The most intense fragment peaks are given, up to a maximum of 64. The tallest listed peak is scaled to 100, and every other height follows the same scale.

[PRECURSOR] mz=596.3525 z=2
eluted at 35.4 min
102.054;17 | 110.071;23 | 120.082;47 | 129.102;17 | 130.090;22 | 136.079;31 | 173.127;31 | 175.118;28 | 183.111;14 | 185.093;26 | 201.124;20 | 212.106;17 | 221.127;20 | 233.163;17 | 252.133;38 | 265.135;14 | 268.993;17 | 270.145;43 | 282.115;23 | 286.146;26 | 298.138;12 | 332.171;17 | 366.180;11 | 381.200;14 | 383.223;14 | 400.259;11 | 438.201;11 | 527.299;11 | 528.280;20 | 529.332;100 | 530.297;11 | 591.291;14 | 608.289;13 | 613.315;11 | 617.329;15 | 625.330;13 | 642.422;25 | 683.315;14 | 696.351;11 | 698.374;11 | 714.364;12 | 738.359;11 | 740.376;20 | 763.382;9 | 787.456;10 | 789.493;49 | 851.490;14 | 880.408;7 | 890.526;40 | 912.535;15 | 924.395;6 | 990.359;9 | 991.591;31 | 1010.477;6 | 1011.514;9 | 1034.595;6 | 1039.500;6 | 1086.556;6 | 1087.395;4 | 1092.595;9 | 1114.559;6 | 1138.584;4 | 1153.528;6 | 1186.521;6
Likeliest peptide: VTTTFLPTAIK
How sure: 0.99
Mods: none; Molecular formula: C56H94N12O16; Calculated mass: 1190.6911 Da; Precursor error: -0.5 ppm; Species: Oryctolagus cuniculus; Measured neutral mass: 1190.690 Da
Peak annotations:
imm(F)	120.082
y1-H2O	129.102
a2	173.127
b2-H2O	183.111
b2	201.124
int(PTA-H2O)	252.133
int(PTA)	270.145
y5	529.332
y6	642.422
y7	789.493
y8	890.526
y9	991.591

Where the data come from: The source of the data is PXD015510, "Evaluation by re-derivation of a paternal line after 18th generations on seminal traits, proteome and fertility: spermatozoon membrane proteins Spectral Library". The sample originates from Oryctolagus cuniculus cuniculus. Sample conditions: strain: paternal line R; material: spermatozoa. The digestion used trypsin. MS/MS acquired on TripleTOF 5600.